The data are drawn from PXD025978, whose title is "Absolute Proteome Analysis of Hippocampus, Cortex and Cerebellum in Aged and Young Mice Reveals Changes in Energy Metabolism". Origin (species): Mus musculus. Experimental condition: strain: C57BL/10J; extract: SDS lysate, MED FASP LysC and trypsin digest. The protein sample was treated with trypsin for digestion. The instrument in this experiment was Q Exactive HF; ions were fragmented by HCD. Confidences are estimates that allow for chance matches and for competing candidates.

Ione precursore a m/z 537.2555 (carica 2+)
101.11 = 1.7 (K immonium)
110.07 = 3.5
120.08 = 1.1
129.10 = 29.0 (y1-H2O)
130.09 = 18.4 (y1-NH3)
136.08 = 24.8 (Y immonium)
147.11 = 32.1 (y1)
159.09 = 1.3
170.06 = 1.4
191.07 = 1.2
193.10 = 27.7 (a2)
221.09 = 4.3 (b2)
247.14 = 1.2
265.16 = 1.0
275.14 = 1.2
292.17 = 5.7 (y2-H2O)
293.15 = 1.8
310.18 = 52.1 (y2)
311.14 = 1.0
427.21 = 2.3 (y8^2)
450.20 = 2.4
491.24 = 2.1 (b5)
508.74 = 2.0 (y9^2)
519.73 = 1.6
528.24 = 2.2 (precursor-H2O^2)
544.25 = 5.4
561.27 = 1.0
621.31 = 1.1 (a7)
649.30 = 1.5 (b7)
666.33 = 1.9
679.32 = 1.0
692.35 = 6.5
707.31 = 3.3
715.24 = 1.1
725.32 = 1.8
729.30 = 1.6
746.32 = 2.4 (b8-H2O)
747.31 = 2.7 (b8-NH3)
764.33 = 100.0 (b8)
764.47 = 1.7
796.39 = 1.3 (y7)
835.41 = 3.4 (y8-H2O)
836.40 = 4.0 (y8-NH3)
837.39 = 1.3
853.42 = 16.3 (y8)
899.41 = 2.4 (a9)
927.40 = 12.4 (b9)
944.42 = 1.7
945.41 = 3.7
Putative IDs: {"GYGGRASDYK": "99%"}
Chemical formula: C46H68N14O16
Calculated monoisotopic mass: 1072.4938 Da
Precursor error: +2.5 ppm
Backbone bonds with an ion: 7 of 9
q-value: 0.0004
Precursor neutral mass: 1072.496 Da
Peptide ends: one end was not made by the enzyme
Order not shown by the fragments: G4-R5, A6-S7